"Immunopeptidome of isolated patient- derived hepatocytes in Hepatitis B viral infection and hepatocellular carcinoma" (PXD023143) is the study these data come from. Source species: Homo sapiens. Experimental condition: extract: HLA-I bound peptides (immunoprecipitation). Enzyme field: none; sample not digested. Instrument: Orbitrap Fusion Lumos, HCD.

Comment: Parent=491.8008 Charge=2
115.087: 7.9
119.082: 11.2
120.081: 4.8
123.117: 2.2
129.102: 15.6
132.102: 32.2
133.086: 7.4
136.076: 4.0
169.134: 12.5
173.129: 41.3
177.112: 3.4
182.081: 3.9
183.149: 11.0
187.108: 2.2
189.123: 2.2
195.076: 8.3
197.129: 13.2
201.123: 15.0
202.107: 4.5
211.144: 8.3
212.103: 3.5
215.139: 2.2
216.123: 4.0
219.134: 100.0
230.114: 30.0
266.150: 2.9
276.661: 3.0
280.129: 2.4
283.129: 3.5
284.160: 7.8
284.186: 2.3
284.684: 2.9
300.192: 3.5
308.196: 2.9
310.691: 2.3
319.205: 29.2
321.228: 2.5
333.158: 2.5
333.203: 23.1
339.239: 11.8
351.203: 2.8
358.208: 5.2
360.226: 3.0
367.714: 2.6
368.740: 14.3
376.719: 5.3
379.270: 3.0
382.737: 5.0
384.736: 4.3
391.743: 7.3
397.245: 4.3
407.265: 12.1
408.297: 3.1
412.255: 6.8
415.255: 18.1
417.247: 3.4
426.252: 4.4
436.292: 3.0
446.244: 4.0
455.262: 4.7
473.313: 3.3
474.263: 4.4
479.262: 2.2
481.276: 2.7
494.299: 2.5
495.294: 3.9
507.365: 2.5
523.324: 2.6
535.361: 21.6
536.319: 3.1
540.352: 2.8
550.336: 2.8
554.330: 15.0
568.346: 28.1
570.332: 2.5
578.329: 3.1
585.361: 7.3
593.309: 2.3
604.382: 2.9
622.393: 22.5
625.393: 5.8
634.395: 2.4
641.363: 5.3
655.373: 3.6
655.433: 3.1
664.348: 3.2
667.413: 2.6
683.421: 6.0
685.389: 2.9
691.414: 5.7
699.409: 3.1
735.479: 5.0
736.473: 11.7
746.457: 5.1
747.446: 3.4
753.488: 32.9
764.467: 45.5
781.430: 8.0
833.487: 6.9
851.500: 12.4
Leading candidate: TQKPLPVSL
Probability: 99%
Modified residues: none
Molecular formula: C45H79N11O13
Calculated mass: 981.5859 Da
Intensity explained: 57%
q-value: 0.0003
Precursor neutral mass: 981.587 Da
Stretches of unproven order: T1-Q2
Peak labels: y1 at 132.102 | PV-CO internal at 169.134 | PL-CO internal at 183.149 | VS internal at 187.108 | PV internal at 197.129 | y2-H2O at 201.123 | PL internal at 211.144 | b2-H2O at 212.103 | y2 at 219.134 | b2 at 230.114 | PVS-H2O internal at 266.150 | PVS internal at 284.160 | y3-H2O at 300.192 | PLP internal at 308.196 | b6^2+ at 333.203 | KPL internal at 339.239 | b3 at 358.208 | b7^2+ at 382.737 | y4-H2O at 397.245 | PLPV internal at 407.265 | y4 at 415.255 | b8-H2O^2+ at 417.247 | b8^2+ at 426.252 | KPLP internal at 436.292 | b4 at 455.262 | PLPVS internal at 494.299 | a5 at 540.352 | b5-H2O at 550.336 | b5 at 568.346 | y6 at 625.393 | y7-H2O at 735.479 | a7 at 736.473 | b7-H2O at 746.457 | b7-NH3 at 747.446 | y7 at 753.488 | b7 at 764.467 | b8-H2O at 833.487 | b8 at 851.500